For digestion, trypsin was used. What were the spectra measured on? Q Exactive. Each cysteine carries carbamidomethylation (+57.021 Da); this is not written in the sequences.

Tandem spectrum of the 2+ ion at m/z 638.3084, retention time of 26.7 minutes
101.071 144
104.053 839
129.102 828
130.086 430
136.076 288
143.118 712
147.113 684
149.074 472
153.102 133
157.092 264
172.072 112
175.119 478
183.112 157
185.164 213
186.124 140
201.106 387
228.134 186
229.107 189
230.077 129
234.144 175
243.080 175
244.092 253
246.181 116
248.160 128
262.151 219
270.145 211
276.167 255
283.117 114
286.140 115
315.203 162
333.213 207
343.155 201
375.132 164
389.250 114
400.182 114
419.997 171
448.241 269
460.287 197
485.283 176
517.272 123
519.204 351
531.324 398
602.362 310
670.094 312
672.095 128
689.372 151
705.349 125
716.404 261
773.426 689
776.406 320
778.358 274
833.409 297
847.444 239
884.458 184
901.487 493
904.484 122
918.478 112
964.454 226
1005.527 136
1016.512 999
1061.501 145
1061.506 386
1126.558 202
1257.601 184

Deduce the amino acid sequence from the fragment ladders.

For precursor m/z 638.3084 and charge 2+: neutral mass 1274.602 Da.

Series: y; read from: C-terminus; start: water plus a proton (19.018):
y1 175.119: +156.101 = R
y2 276.167: +101.048 = T
y3 389.250: +113.083 = L/I
y4 460.287: +71.037 = A
y5 531.324: +71.037 = A
y6 602.362: +71.038 = A
y7 716.404: +114.042 = N
y8 773.426: +57.022 = G
y9 901.487: +128.061 = Q
y10 1016.512: +115.025 = D
From the last y ion up to MH+: 259.10 = a gap, perhaps C(+57.02) + V, or M + Q

What the steps support is (259.10 Da)DQGNAAALTR; they leave the rest open. Mass does not tell L from I, so L stands for either.

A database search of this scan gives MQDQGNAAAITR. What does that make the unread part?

MQ accounts for the 259.10 gap (calc. 259.099).
Its calculated mass is 1274.604 Da, and the precursor gives 1274.602.

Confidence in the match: high
Peak labels:
- immonium Q, 101.071
- immonium M, 104.053
- y(1), 175.119
- b(2)-17, 243.080
- y(2), 276.167
- b(3), 375.132
- y(3), 389.250
- y(4), 460.287
- y(5), 531.324
- y(6), 602.362
- y(7), 716.404
- y(8), 773.426
- y(9)-17, 884.458
- y(9), 901.487
- y(10), 1016.512
- y(11)-18, 1126.558